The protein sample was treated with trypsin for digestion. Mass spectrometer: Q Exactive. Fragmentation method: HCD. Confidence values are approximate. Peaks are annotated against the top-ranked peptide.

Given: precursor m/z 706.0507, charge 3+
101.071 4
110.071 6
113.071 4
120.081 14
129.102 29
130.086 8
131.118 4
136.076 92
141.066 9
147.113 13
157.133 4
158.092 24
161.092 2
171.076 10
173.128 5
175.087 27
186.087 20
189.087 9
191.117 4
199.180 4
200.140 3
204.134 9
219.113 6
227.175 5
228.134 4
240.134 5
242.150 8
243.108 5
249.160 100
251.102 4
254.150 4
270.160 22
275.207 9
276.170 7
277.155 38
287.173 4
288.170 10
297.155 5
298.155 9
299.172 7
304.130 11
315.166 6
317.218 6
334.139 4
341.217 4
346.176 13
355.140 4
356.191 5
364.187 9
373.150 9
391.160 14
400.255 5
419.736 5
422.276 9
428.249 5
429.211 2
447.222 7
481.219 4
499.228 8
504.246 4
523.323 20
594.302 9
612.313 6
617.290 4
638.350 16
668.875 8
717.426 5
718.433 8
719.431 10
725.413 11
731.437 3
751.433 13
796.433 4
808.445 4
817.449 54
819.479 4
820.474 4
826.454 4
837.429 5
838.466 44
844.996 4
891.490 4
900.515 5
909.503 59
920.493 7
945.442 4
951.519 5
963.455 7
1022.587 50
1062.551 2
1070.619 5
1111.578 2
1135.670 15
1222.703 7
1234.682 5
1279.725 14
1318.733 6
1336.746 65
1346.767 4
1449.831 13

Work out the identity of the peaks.
y(1) 147.113, y(2) 275.207, y(3) 422.276, y(4) 523.323, y(5) 638.350, y(6) 751.433, y(7) 838.466, y(7)^2 419.736, y(8) 909.503, y(9) 1022.587, y(10) 1135.670, y(11) 1222.703, y(12) 1279.725, y(13) 1336.746, y(13)^2 668.875, y(14) 1449.831, y(14)^2 725.413, y(15)^2 826.454, y(17)^2 920.493, b(2) 277.155, b(3) 364.187, y(1)-H2O 129.102, y(1)-NH3 130.086, y(8)-H2O 891.490, y(13)-H2O 1318.733, y(15)-H2O^2 817.449, b(3)-H2O 346.176, b(4)-H2O 447.222, b(9)-H2O 963.455, a(2) 249.160, ST-CO internal 161.092, ST-H2O internal 171.076, ST internal 189.087, IL-CO internal 199.180, IL internal 227.175, IGG internal 228.134, YS internal 251.102, FK internal 276.170, TW[+15.9949] internal 304.130, IGGS internal 315.166, STW[+15.9949]-H2O internal 373.150, STW[+15.9949] internal 391.160, STW[+15.9949]I internal 504.246, imm(F) 120.081, imm(Y) 136.076

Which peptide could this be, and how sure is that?
1. LYSTW[+15.9949]IGGSILASLDTFKK (prob. 90%)

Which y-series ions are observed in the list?
y1, y2, y3, y4, y5, y6, y7, y8, y9, y10, y11, y12, y13, y14, y15 and y17.

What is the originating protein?
Beta-centractin (ACTR1B, P42025), residues 337 to 355 (other genes whose proteins hold it: 1).

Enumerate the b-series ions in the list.
b2 and b3.

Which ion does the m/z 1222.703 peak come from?
m/z 1222.703 is due to y(11), that is, the last 11 residues (SILASLDTFKK), charge 1+.